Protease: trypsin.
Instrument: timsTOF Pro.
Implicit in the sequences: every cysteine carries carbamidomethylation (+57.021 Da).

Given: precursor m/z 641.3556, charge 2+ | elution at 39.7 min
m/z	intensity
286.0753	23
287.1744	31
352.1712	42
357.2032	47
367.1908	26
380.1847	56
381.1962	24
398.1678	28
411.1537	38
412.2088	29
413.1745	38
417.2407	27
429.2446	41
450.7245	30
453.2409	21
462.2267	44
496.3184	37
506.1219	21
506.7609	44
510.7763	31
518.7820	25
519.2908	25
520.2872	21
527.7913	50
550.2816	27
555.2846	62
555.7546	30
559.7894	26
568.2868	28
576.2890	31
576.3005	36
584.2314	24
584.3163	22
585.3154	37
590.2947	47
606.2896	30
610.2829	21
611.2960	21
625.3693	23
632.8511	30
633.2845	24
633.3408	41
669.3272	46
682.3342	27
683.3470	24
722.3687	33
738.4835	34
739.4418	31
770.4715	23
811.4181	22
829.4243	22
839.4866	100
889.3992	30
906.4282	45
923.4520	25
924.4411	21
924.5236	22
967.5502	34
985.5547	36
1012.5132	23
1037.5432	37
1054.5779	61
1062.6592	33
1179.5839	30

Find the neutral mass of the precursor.
From (m/z − 1.00728) × 2 we get 1280.697 Da.

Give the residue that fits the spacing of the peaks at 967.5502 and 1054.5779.
Measured gap 87.0277 versus residue mass 87.0320: a match to serine (S).

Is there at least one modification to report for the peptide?
Modifications to report: none.

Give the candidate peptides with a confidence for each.
1. INSQTIEHIVK (99%)

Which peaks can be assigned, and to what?
287.1744 -> a3, 462.2267 -> b8++, 496.3184 -> y4, 518.7820 -> y9-H2O++, 519.2908 -> y9-NH3++, 527.7913 -> y9++, 559.7894 -> b10-NH3++, 576.3005 -> y10-NH3++, 625.3693 -> y5, 632.8511 -> precursor-NH3++, 839.4866 -> y7, 906.4282 -> b8-NH3, 923.4520 -> b8, 967.5502 -> y8, 1037.5432 -> y9-NH3, 1054.5779 -> y9

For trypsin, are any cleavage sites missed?
It has none.